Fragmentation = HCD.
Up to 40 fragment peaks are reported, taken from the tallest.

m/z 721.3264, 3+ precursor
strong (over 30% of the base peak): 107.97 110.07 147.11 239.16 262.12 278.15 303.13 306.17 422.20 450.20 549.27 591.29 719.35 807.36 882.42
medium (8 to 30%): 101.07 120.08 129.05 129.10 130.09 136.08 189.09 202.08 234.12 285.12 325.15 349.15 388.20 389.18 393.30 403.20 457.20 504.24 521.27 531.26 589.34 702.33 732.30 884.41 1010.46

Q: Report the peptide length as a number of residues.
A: It has 19 residues.

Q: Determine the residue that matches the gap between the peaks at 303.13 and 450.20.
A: The observed gap, 147.07, agrees with the residue mass of phenylalanine (F), 147.07.

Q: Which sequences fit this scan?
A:
- TSNFVPSSANM[+15.9949]QYQGQQMK | 0.99

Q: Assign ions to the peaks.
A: 591.29 y5, 450.20 b4, 422.20 a4, 549.27 b5, 147.11 y1, 882.42 y7, 303.13 b3, 807.36 y14^2+, 719.35 y6, 278.15 y2, 262.12 internal NF, 129.10 y1-18, 189.09 b2, 1010.46 y8, 234.12 internal NF-28, 702.33 y6-17, 285.12 b3-18, 101.07 Q immonium, 136.08 Y immonium, 531.26 b5-18, 349.15 internal SNF, 388.20 y3-18, 457.20 internal PSSAN, 130.09 y1-17, 120.08 F immonium, 389.18 y3-17, 202.08 internal SN, 521.27 a5

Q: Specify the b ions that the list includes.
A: b2, b3, b4 and b5.

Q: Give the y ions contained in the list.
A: y1, y2, y5, y6, y7, y8 and y14.

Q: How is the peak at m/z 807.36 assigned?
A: That peak, m/z 807.36, is y14^2+: the last 14 residues (PSSANMQYQGQQMK), charge 2+.